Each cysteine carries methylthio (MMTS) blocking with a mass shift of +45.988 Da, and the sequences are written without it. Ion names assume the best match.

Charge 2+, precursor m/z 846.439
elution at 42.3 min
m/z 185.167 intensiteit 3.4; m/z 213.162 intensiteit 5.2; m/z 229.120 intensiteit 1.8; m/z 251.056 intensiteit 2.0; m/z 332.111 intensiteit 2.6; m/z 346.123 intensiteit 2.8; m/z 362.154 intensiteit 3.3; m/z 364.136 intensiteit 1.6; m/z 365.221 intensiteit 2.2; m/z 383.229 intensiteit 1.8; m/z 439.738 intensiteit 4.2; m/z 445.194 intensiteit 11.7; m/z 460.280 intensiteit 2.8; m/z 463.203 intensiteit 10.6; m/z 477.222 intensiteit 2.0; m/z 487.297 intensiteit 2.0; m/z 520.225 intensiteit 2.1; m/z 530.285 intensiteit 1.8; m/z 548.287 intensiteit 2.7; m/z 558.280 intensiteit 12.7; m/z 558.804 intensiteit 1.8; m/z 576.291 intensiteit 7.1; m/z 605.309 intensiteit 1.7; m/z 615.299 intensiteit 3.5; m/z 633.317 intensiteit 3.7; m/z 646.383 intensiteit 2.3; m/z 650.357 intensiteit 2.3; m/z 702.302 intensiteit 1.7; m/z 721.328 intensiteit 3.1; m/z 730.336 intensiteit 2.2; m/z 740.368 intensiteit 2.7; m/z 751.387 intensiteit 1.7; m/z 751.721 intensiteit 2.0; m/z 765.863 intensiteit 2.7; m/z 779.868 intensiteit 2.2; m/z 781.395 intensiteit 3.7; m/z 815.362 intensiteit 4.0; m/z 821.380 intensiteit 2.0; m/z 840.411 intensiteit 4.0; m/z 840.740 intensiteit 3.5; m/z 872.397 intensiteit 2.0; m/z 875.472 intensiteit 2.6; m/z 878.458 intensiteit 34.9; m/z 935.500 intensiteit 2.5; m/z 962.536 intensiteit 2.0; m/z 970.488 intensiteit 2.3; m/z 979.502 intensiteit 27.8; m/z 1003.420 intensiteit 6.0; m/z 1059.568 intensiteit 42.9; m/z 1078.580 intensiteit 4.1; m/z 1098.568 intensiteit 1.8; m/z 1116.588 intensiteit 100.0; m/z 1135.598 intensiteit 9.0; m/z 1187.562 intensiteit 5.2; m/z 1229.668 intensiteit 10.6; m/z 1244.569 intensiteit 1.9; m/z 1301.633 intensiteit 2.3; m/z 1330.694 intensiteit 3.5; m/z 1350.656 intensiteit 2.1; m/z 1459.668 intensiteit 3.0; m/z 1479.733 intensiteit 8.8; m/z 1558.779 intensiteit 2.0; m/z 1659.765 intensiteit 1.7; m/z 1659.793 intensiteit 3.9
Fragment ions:
y_4 460.28
y_6 +SV 646.38
y_8 +TQ 875.47
y_9 +S 962.54
y_10 +P 1059.57
y_10++ 530.29
y_11 +G 1116.59
y_11++ 558.80
y_12 +I 1229.67
y_13 +T 1330.69
y_14 +C 1479.73
y_14++ 740.37
b_2 +IV 213.16
b_3 +C 362.15
b_4 +T 463.20
b_5 +I 576.29
b_6 +G 633.32
b_7 +P 730.34
y_11-H2O 1098.57
y_15-NH3++ 781.40
b_4-H2O 445.19
b_5-H2O 558.28
b_6-H2O 615.30
a_2 185.17
a_5 548.29
a_6 605.31
VE internal 229.12
CT internal 251.06
CTI-H2O internal 346.12
CTI internal 364.14
Match: IVCTIGPSTQSVEALK
ID confidence: firm
Theoretical neutral mass: 1690.8634 Da; Share of listed intensity explained: 63%; Cleavages seen: 9 of 15; Measured neutral mass: 1690.863 Da
Further peaks fit a co-eluting peptide: SGQYEHIGMLAGGTGVTPMYQIAR/3 at m/z 846.42, with y_4 487.30, y_5 650.36, b_7 815.36, b_8 872.40, y_7 878.46, y_8 979.50, b_9 1003.42, y_9 1078.58, y_10 1135.60, b_11 1187.56, b_12 1244.57, b_15 1459.67, b_17 1659.79

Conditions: In terms of species, the sample is from Trypanosoma brucei. Conditions of this sample: genotype: PIH1D1 RNAi knockdown. Digestion: trypsin. The instrument used was TripleTOF 5600.